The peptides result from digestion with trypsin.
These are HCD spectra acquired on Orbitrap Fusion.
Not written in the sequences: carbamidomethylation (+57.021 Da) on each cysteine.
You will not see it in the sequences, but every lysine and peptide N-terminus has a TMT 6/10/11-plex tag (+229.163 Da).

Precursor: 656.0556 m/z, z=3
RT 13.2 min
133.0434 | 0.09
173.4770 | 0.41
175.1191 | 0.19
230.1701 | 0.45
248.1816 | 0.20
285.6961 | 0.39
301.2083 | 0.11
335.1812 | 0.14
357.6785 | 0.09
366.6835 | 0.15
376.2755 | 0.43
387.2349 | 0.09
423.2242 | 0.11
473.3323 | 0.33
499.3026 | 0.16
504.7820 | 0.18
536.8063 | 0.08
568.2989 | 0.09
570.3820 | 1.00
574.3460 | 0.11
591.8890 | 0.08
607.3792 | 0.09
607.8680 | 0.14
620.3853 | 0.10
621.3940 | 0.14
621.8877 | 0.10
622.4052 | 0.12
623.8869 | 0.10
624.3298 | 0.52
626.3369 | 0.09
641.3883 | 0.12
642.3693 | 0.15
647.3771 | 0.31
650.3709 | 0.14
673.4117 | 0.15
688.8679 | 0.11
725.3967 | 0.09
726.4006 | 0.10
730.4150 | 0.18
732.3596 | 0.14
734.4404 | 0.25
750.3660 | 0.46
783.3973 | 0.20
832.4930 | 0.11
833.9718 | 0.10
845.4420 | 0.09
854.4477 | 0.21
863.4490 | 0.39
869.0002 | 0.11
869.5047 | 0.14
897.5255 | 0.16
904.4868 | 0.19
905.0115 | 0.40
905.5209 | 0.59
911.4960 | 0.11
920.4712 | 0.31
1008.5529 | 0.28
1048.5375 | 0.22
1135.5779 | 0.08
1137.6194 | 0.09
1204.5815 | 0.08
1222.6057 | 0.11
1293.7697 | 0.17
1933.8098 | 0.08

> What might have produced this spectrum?
1. AATTVPNKPEPVQR [0.98]

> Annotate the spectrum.
y1 = 175.1191; cleaved tag = 230.1701; b1 = 301.2083; y4 = 499.3026; b4 = 574.3460; b8 2+ = 621.3940; y9 2+ = 647.3771; prec-NH3 3+ = 650.3709; b5 = 673.4117; y6 = 725.3967; b10 2+ = 734.4404; b12 2+ = 832.4930; y9 = 1293.7697